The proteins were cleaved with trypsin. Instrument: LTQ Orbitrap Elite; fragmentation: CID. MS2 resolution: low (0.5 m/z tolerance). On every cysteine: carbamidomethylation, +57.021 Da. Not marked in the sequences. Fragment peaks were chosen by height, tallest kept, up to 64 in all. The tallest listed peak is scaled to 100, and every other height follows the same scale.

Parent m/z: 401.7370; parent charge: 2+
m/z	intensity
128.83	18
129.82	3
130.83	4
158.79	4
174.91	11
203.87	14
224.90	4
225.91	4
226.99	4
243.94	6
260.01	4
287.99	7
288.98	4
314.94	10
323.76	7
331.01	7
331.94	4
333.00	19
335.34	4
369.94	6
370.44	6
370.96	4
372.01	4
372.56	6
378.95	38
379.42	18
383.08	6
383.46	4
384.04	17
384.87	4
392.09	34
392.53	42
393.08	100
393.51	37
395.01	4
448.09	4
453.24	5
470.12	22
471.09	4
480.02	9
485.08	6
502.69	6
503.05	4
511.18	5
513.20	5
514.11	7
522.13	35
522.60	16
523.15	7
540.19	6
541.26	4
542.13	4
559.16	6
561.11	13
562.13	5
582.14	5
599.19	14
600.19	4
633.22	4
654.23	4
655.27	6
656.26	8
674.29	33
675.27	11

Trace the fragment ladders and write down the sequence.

The precursor's neutral mass is 801.459 Da, given m/z 401.7370 and charge 2+.

y series, C-terminal residue first, counted from water plus a proton (19.018):
y2 203.87: +184.85 = a mass that would fit A + N, or G + K/Q
y3 333.00: +129.13 = E
y4 448.09: +115.09 = D
y5 561.11: +113.02 = L/I
y6 674.29: +113.18 = L/I
Remaining mass between the last y ion and MH+: 128.18 = K/Q

b ladder (N-terminus first), start = proton (1.007):
b 470.12: +469.11 = a stretch that the mass alone does not identify
b 599.19: +129.07 = E
b 656.26: +57.07 = G
Remaining mass between the last b ion and MH+ - H2O: 128.20 = K/Q

This spectrum was matched to KLLDEGK, which has a computed mass of 801.460 Da. The mass differences alone cannot distinguish L from I or K from Q.

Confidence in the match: very strong, 99%
Annotated peaks: 203.87 y2 | 314.94 y3-H2O | 333.00 y3 | 392.53 p-H2O²⁺ | 448.09 y4 | 470.12 b4 | 471.09 b4 isotope | 561.11 y5 | 562.13 y5 isotope | 582.14 b5-NH3 | 599.19 b5 | 600.19 b5 isotope | 656.26 b6 | 674.29 y6 | 675.27 y6 isotope